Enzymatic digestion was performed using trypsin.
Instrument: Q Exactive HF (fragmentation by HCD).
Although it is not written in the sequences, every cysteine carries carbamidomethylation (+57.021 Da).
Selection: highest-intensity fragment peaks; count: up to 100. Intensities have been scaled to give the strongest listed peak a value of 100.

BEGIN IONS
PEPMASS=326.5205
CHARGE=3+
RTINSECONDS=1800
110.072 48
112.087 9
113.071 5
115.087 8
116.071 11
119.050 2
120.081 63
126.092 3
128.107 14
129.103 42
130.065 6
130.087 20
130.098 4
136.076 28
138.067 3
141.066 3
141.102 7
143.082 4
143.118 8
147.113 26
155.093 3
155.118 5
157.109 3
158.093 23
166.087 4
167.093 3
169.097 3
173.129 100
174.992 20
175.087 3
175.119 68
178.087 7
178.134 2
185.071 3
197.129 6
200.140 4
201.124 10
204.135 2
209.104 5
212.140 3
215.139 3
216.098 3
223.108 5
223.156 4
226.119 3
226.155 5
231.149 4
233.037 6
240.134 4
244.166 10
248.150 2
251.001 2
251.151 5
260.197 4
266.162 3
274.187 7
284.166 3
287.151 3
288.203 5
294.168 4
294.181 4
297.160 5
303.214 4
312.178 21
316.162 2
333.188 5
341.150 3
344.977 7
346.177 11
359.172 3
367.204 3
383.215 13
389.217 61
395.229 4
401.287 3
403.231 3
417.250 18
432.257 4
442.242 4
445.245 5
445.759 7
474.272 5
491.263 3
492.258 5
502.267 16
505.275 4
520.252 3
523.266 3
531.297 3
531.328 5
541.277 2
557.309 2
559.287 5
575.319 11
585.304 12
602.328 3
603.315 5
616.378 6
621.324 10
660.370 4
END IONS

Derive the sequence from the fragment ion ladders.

In neutral form, the 3+ precursor at m/z 326.5205 has a mass of 976.540 Da.

y series, read from the C-terminus, starting from water plus a proton (19.018):
y1 175.119: +156.101 = R
y2 274.187: +99.068 = V
y3 403.231: +129.044 = E
y4 531.328: +128.097 = K
y5 660.370: +129.042 = E
Delta mass, final y ion to intact peptide (MH+): 317.18 = an unresolved gap

So far the sequence reads (317.18 Da)EKEVR, with masses in place of the unread parts.

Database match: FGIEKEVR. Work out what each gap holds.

317.18 Da is FGI, whose residues add up to 317.174.
The peptide's calculated mass is 976.534 Da.

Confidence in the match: probable, 95%
Assigned peaks:
* 175.119 = y(1)
* 120.081 = imm. F
* 158.093 = y(1)-NH3
* 575.319 = b(5)
* 112.087 = imm. R-NH3
* 274.187 = y(2)
* 531.328 = y(4)
* 660.370 = y(5)
* 403.231 = y(3)
* 157.109 = y(1)-H2O
* 557.309 = b(5)-H2O